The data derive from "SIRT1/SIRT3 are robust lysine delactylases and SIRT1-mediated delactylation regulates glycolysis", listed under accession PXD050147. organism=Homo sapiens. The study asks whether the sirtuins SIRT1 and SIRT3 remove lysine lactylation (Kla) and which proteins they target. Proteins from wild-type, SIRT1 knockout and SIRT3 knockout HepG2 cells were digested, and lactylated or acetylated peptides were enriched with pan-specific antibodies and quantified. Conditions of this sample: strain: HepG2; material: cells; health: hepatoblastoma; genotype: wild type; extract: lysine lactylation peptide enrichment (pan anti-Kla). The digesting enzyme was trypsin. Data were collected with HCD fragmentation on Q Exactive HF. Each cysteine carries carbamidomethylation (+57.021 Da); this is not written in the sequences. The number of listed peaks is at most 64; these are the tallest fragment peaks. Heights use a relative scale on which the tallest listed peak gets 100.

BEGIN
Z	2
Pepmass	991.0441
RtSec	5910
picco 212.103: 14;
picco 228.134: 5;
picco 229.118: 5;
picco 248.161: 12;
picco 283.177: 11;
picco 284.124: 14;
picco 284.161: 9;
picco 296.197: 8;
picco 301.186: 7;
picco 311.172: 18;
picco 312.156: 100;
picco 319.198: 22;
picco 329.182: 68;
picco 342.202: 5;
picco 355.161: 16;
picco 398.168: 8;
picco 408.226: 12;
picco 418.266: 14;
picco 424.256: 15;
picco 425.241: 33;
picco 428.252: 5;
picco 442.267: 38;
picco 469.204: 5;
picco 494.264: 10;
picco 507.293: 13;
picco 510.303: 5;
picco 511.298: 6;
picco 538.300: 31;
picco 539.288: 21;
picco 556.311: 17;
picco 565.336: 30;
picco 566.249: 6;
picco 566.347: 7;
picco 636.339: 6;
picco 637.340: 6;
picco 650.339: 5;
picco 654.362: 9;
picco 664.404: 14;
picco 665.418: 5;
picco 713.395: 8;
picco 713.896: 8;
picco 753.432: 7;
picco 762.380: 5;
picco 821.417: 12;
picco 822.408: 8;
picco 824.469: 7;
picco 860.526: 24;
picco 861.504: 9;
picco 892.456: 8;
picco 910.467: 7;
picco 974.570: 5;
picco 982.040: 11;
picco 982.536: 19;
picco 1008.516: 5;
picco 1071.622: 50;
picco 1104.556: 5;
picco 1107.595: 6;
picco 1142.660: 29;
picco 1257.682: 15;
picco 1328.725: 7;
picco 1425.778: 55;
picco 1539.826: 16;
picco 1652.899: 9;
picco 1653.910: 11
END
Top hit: QK(lac)LNPADAPNPVVFVATK
Assignment confidence: 90%
Formula: C90H145N23O27
Calculated monoisotopic mass: 1980.0680 Da
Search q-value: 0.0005
Protein match: Metastasis-associated protein MTA2 (MTA2, O94776)
Location: 594-611
Observed mass: 1980.074 Da
Identified fragments:
248.161: y2
319.198: y3
418.266: y4
565.336: y5
664.404: y6
860.526: y8
974.570: y9
1071.622: y10
1142.660: y11
1257.682: y12
1328.725: y13
1425.778: y14
713.395: y14++
1539.826: y15
1652.899: y16
329.182: b2
442.267: b3
556.311: b4
910.467: b8
311.172: b2-H2O
312.156: b2-NH3
424.256: b3-H2O
425.241: b3-NH3
538.300: b4-H2O
539.288: b4-NH3
636.339: b5-NH3
821.417: b7-H2O
822.408: b7-NH3
892.456: b8-H2O
650.339: b12-H2O++
301.186: a2
982.040: prec-H2O++
982.536: prec-NH3++
212.103: int. NP
228.134: int. LN
284.124: int. PAD
296.197: int. PVV
355.161: int. PADA
398.168: int. NPAD
408.226: int. PNPV
428.252: int. K(lac)LN
507.293: int. PNPVV
654.362: int. PNPVVF
713.896: y14++ isotope
1653.910: y16 isotope